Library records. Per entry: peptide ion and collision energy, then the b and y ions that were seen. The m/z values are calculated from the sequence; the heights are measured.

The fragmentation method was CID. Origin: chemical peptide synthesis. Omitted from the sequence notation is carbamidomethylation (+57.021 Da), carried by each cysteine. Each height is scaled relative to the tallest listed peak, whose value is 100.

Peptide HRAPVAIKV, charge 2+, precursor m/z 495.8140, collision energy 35
246.181	19	y2+
294.167	5	b2+
316.685	7	b6++
359.265	12	y3+
365.204	3	b3+
373.227	24	b7++
430.302	4	y4+
437.275	73	b8++
462.257	1	b4+
561.326	6	b5+
632.363	27	b6+
697.461	4	y7+
745.447	100	b7+
853.562	1	y8+
873.542	2	b8+

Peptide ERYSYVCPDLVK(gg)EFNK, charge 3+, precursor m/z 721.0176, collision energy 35
261.156	8	y2+
286.151	2	b2+
390.206	10	y5++
399.693	9	b6++
408.224	16	y3+
439.740	10	y6++
449.214	3	b3+
479.708	11	b7++
496.282	10	y7++
528.234	5	b8++
536.246	3	b4+
537.267	25	y4+
553.796	2	y8++
585.748	13	b9++
602.322	100	y9++
642.290	28	b10++
682.337	54	y10++
691.824	18	b11++
699.310	31	b5+
731.872	3	y11++
779.405	64	y5+
798.378	70	b6+
812.893	9	b12++
813.403	7	y12++
856.919	3	y13++
877.414	13	b13++
878.473	39	y6+
938.451	2	y14++
950.949	8	b14++
958.409	68	b7+
991.557	12	y7+
1007.970	24	b15++
1016.501	2	y15++
1106.584	6	y8+
1170.488	15	b9+
1203.637	43	y9+
1283.573	8	b10+
1363.667	2	y10+
1382.641	7	b11+

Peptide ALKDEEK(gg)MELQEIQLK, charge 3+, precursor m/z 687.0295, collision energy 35
260.197	10	y2+
313.223	4	b3+
315.695	2	y5++
379.724	4	y6++
388.255	19	y3+
428.250	11	b4+
436.266	12	y7++
464.740	8	b7++
500.787	4	y8++
501.340	47	y4+
530.261	22	b8++
557.293	21	b5+
566.308	9	y9++
594.782	68	b9++
630.382	82	y5+
651.324	89	b10++
687.376	1	y10++
715.353	15	b11++
751.898	7	y11++
758.441	100	y6+
779.875	48	b12++
816.419	8	y12++
836.417	32	b13++
871.525	72	y7+
873.933	36	y13++
900.446	39	b14++
928.473	17	b7+
937.980	38	y14++
956.988	23	b15++
994.522	2	y15++
1000.567	40	y8+
1059.514	12	b8+
1131.608	11	y9+
1188.557	10	b9+
1301.641	5	b10+
1429.699	1	b11+

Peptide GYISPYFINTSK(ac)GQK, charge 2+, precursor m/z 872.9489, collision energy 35
332.193	7	y3+
334.176	7	b3+
402.714	4	y7++
421.208	19	b4+
502.298	7	y4+
518.261	1	b5+
532.790	1	y9++
589.330	13	y5+
614.322	3	y10++
662.848	93	y11++
681.324	11	b6+
690.378	14	y6+
706.364	89	y12++
762.906	17	y13++
799.896	3	b14++
804.421	58	y7+
828.393	23	b7+
844.438	3	y14++
917.505	38	y8+
941.477	31	b8+
1055.520	6	b9+
1064.573	33	y9+
1156.567	6	b10+
1227.637	9	y10+
1243.599	5	b11+
1324.690	100	y11+
1411.722	36	y12+
1413.705	8	b12+
1470.726	2	b13+
1598.785	8	b14+

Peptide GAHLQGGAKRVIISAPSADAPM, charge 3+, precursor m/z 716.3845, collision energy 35
247.111	14	y2+
651.394	3	b13++
730.428	3	b15++
857.989	3	b18++
915.503	13	b19++
951.021	100	b20++

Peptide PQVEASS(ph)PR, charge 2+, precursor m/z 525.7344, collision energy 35
175.119	4	y1+
226.119	31	b2+
272.172	59	y2+
325.187	15	b3+
363.645	1	y6++
413.179	2	y7++
439.170	6	y3+
454.230	10	b4+
477.208	100	y8++
597.239	11	y5+
612.299	3	b6+
726.282	14	y6+
779.297	2	b7+
825.350	38	y7+

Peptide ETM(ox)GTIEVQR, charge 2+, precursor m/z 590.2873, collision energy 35
175.119	10	y1+
303.178	44	y2+
378.133	3	b3+
401.725	2	y7++
402.246	44	y3+
475.242	39	y8++
525.766	10	y9++
531.289	100	y4+
536.202	8	b5+
644.373	58	y5+
649.286	5	b6+
745.420	8	y6+
778.329	3	b7+
802.442	29	y7+
877.397	5	b8+
949.477	5	y8+
1005.456	5	b9+

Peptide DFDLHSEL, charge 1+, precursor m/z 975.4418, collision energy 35
348.177	2	y3+
378.130	6	b3+
485.235	35	y4+
491.214	2	b4+
598.320	24	y5+
628.273	67	b5+
713.346	8	y6+
715.305	78	b6+
844.347	100	b7+
860.415	52	y7+

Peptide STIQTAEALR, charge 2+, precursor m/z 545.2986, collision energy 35
175.119	15	y1+
189.087	8	b2+
288.203	20	y2+
302.171	8	b3+
359.240	27	y3+
394.717	9	y7++
430.230	23	b4+
451.259	100	y8++
488.283	47	y4+
501.783	3	y9++
531.277	23	b5+
559.320	58	y5+
602.314	14	b6+
660.367	94	y6+
731.357	10	b7+
788.426	86	y7+
802.394	8	b8+
901.510	21	y8+
915.478	20	b9+

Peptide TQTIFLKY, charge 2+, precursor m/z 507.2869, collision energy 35
182.081	60	y1+
230.114	46	b2+
310.176	33	y2+
331.161	11	b3+
416.750	16	b7++
423.260	9	y3+
444.245	7	b4+
456.763	4	y7++
570.329	26	y4+
591.314	5	b5+
683.413	18	y5+
704.398	23	b6+
784.460	100	y6+
832.493	28	b7+

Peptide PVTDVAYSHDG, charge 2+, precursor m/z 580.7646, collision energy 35
197.128	13	b2+
298.176	8	b3+
328.125	13	y3+
413.203	24	b4+
415.157	17	y4+
482.704	2	y9++
485.735	17	b9++
512.271	22	b5+
532.238	10	y10++
543.249	31	b10++
649.258	54	y6+
746.372	12	b7+
748.326	22	y7+
833.404	5	b8+
863.353	17	y8+
964.401	100	y9+
970.463	3	b9+
1063.469	6	y10+